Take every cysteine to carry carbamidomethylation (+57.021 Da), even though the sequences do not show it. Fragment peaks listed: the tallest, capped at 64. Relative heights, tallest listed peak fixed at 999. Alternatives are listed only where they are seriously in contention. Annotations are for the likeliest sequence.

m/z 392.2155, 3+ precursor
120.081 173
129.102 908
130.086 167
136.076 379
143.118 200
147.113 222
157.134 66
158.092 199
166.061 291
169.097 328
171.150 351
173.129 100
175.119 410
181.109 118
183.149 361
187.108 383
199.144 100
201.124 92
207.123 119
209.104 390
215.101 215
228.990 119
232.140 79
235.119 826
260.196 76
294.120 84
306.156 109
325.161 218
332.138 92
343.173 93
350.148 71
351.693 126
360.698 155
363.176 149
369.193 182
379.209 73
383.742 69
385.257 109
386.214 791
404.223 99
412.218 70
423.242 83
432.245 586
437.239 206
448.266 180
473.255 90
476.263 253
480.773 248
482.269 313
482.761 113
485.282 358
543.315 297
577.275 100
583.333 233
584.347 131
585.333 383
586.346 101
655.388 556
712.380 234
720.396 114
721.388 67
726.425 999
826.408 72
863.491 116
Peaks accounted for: 175.119 = y1 +R, 232.140 = y2 +G, 158.092 = y3^2 +T(-18.01), 386.214 = y4 +A, 485.282 = y5 +V, 655.388 = y7 +GL, 726.425 = y8 +A, 863.491 = y9 +H, 432.245 = y9^2, 480.773 = y10^2 +P, 215.101 = b2 +VD, 577.275 = b6, 423.242 = y9-H2O^2, 187.108 = a2, 306.156 = internal PHA, 350.148 = internal DPH, 363.176 = internal PHAG, 379.209 = internal HAGL, 476.263 = internal PHAGL
Putative peptide: VDPHAGLVAT(-18.01)GR (probable)
Formula: C51H83N17O15
Calculated monoisotopic mass: 1173.6255 Da
Mass error: -0.7 ppm
Intensity explained: 39%
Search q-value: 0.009
Order taken from the database: V1-D2

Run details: Sample conditions: organism: Metallosphaera javensis; material: whole cells; treatment: none (host monoculture). Digested with trypsin. Acquisition: HCD on Orbitrap Exploris 480.